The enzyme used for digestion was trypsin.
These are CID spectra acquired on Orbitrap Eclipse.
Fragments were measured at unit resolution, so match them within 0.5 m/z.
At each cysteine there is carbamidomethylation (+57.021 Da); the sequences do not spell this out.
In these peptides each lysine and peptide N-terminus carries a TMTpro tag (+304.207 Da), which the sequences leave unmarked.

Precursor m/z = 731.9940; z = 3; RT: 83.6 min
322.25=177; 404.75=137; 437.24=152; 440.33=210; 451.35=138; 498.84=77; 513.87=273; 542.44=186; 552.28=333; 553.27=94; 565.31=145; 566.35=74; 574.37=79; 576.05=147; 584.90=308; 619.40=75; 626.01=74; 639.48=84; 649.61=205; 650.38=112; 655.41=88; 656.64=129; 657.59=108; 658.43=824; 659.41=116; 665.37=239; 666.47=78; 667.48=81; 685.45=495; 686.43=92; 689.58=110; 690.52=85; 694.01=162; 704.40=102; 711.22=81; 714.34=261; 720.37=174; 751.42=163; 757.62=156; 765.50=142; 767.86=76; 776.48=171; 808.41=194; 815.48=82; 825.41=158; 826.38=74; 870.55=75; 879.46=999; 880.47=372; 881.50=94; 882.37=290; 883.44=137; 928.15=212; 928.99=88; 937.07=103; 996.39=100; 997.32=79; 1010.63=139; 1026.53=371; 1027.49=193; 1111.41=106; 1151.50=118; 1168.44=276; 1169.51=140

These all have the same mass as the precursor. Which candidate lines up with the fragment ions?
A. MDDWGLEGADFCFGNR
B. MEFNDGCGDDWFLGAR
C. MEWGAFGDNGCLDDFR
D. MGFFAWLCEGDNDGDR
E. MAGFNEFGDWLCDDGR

C - MEWGAFGDNGCLDDFR.

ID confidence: 99%
Annotation: y2 = 322.25; y3 = 437.24; y8^2 = 498.84; y4 = 552.28; y4 isotope = 553.27; b2 = 565.31; y10^2 = 584.90; y11^2 = 658.43; y5 = 665.37; y5 isotope = 666.47; b10^2 = 685.45; y12^2 = 694.01; b3 = 751.42; b11^2 = 765.50; b4 = 808.41; y14^2 = 815.48; y6 = 825.41; y6 isotope = 826.38; b13-18^2 = 870.55; b5 or b13^2 = 879.46; y7 = 882.37; y7 isotope = 883.44; b14-18^2 = 928.15; b14^2 = 937.07; y8 = 996.39; y8 isotope = 997.32; b15^2 = 1010.63; b6 = 1026.53; b6 isotope = 1027.49; y9 = 1111.41; y10-17 = 1151.50; y10 = 1168.44; y10 isotope = 1169.51